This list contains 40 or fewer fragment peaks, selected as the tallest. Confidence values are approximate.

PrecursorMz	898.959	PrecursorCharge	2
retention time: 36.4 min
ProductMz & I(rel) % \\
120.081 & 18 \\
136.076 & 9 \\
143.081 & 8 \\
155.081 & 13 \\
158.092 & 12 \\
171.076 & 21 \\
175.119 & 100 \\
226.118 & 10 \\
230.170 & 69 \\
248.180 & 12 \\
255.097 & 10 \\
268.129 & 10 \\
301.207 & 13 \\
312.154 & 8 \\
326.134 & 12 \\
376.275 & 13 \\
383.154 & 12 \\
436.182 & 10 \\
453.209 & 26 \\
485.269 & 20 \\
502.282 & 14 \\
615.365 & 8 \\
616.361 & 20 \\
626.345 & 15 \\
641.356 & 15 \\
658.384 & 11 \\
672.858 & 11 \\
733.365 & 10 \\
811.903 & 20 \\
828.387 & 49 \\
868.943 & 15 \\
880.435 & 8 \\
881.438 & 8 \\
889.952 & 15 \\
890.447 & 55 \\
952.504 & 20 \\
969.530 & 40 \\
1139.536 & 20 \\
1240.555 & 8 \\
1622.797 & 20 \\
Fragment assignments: imm(F) at 120.08; imm(Y) at 136.08; y1-NH3 at 158.09; y1 at 175.12; whole tag at 230.17; b1 at 301.21; internal-PVD at 312.15; y3-NH3 at 436.18; y3 at 453.21; b7²⁺ at 485.27; b3 at 502.28; b4-NH3 at 641.36; b4 at 658.38; b10²⁺ at 672.86; b12²⁺ at 811.90; y6 at 828.39; p-H2O²⁺ at 889.95; p-NH3²⁺ at 890.45; b7-NH3 at 952.50; b7 at 969.53; y9 at 1139.54; b12 at 1622.80
Proposed sequence: [TMT6plex]-ANSRPVDVFEYN[Deamidated]R
Match confidence: 0.99
Not ruled out: none
Molecular formula: C76[13C]4H122N21[15N]O25; Monoisotopic mass: 1795.9056 Da; Bonds covered: 6 of 12; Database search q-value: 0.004; Neutral mass: 1795.903 Da; Order not fixed by the main ion series: N2-S3, P5-D7, V8-E10, Y11-N12

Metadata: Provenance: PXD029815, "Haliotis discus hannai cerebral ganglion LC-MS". Taxon: Haliotis discus hannai. The study asks why abalone movement behaviour differs between day and night. Cerebral ganglia of Haliotis discus hannai were collected at midnight (group D) and noon (group L) and compared by TMT quantitative proteomics; the labelled peptide mix was fractionated into 10 fractions, each run once. Experimental condition: run type: fraction series; material: cerebral ganglion; time of day: 00:00 (group D) and 12:00 (group L) mixed in TMT set. Enzyme used for proteolysis: trypsin. Tandem mass spectra were obtained on LTQ FT by means of HCD fragmentation.